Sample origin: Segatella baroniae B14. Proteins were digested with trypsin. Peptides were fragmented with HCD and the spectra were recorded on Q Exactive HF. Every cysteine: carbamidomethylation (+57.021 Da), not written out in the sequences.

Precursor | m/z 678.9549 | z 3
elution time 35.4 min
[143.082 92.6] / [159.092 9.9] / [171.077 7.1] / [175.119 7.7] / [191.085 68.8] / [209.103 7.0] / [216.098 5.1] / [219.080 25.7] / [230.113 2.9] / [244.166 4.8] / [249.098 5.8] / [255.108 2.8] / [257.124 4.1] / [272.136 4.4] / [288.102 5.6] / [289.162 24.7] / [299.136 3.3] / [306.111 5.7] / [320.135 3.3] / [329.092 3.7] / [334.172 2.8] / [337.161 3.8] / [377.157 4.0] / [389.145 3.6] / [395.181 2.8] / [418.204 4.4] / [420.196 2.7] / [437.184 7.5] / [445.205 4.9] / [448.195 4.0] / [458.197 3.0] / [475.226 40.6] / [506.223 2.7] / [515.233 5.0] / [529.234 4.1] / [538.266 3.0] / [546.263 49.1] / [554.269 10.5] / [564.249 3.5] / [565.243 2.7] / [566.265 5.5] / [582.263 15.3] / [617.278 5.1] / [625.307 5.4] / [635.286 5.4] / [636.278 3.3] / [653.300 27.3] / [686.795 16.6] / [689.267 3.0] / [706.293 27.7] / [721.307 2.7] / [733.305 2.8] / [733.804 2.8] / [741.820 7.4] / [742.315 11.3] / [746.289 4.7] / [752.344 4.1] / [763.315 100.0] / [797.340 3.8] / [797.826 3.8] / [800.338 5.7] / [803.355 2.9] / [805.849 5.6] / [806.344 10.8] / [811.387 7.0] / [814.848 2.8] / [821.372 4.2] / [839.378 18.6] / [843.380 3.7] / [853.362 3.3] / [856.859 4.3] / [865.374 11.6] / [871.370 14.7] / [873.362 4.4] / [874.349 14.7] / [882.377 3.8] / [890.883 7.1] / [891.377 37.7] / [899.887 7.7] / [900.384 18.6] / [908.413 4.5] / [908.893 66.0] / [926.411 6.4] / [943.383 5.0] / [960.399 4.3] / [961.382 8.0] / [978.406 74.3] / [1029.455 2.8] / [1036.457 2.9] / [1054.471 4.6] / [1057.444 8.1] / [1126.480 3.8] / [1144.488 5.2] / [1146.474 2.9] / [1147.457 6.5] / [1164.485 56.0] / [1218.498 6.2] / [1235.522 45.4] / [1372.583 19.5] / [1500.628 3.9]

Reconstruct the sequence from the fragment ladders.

The precursor m/z of 678.9549 at charge 3+ translates to a neutral mass of 2033.843 Da.

y ions in order from the C-terminus, measured from water plus a proton (19.018):
y1 175.119: +156.101 = R
y2 289.162: +114.043 = N
y3 418.204: +129.042 = E
y4 475.226: +57.022 = G
y5 546.263: +71.037 = A
y6 706.293: +160.030 = C(+57.02)
y7 763.315: +57.022 = G
y8 891.377: +128.062 = Q
y9 978.406: +87.029 = S
y10 1164.485: +186.079 = W
y11 1235.522: +71.037 = A
y12 1372.583: +137.061 = H
y13 1500.628: +128.045 = Q
MH+ - last y ion: 534.22 = an open gap

The b series goes from the N-terminus, and its starting value is a proton (1.007):
b2 219.080: +218.073 = possibly A + M(+15.99), or M + S
b3 306.111: +87.031 = S
b ion 800.338: +494.227 = an open gap
b ion 871.370: +71.032 = A
b ion 1057.444: +186.074 = W
b ion 1144.488: +87.044 = S

Given the precursor mass, the b ion at 306.111 and the y ion at 1500.628 break bonds that are 229.12 apart: possibly Q + T

So far the sequence reads <218.073>S<229.12>QHAWSQGCAGENR, with masses in place of the unread parts.

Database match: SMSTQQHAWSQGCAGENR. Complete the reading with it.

- SM: calculated 218.073, observed 218.073
- TQ: calculated 229.106, observed 229.12
Peptide mass: 2033.843 Da (calculated).

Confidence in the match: 99%
Peak identities: W immonium = 159.092, y1 = 175.119, a2 = 191.085, internal HA = 209.103, internal SQ = 216.098, b2 = 219.080, internal TQ = 230.113, internal QQ = 257.124, y2-NH3 = 272.136, b3-H2O = 288.102, y2 = 289.162, b3 = 306.111, internal QHA = 337.161, b4-H2O = 389.145, internal HAW = 395.181, y3 = 418.204, y8-H2O++ = 437.184, internal STQQ = 445.205, y4-NH3 = 458.197, y4 = 475.226, b9++ = 529.234, y5 = 546.263, y12++ = 686.795, y6-NH3 = 689.267, y6 = 706.293, y13-H2O++ = 741.820, y13-NH3++ = 742.315, y7-NH3 = 746.289, y7 = 763.315, b7 = 800.338, y14-H2O++ = 805.849, y14-NH3++ = 806.344, y14++ = 814.848, a8 = 843.380, b8-H2O = 853.362, y15-NH3++ = 856.859, y15++ = 865.374, b8 = 871.370, y8-H2O = 873.362, y8-NH3 = 874.349, y8 = 891.377, y16-H2O++ = 899.887, y16-NH3++ = 900.384, y16++ = 908.893, y9-H2O = 960.399, y9-NH3 = 961.382, y9 = 978.406, a9 = 1029.455, b9 = 1057.444, b10-H2O = 1126.480, b10 = 1144.488, y10-H2O = 1146.474, y10-NH3 = 1147.457, y10 = 1164.485, y11-NH3 = 1218.498, y11 = 1235.522, y12 = 1372.583, y13 = 1500.628